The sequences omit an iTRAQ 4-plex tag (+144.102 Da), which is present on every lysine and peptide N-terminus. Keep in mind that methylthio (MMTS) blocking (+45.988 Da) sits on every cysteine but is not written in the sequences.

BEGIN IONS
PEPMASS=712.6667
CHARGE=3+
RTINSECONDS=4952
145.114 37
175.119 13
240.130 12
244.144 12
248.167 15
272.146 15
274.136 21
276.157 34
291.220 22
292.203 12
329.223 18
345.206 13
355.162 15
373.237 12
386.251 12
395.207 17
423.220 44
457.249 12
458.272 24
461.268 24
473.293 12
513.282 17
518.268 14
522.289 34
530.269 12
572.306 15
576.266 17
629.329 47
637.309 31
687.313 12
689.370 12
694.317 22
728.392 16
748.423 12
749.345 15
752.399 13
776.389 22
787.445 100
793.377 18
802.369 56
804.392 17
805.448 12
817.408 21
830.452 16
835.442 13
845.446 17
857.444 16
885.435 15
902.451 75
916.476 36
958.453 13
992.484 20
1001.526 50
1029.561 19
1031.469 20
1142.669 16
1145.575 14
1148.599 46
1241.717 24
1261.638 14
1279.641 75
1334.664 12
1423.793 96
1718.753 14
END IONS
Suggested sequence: ELANGFSELNDPEDQSAR 90%
Chemical formula: C86[13C]3H138N25[15N]O35; Precursor error: -5.0 ppm; Share of listed intensity explained: 13%; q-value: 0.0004; Source protein: Lysine--tRNA ligase (lysS, A0A2W1K6D1); Species: Acidithiobacillus ferrooxidans; Neutral mass: 2134.978 Da
Peak assignments: 175.12 -> y1 +R | 576.27 -> y5 | 802.37 -> y7 +PE | 458.27 -> b3 +ELA | 572.31 -> b4 +N | 629.33 -> b5 +G | 992.48 -> b8 +FSE | 687.31 -> y6-H2O

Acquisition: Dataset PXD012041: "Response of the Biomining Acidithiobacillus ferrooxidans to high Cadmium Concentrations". Sample species: Acidithiobacillus ferrooxidans ATCC 53993. Recorded for this sample: strain: ATCC 53993; material: cells; itraq mix: control (114), adapted to 100 mM CdSO4 (115), 60 min shock in 75 mM CdSO4 (116). Protease used: trypsin. MS/MS acquired on TripleTOF 5600.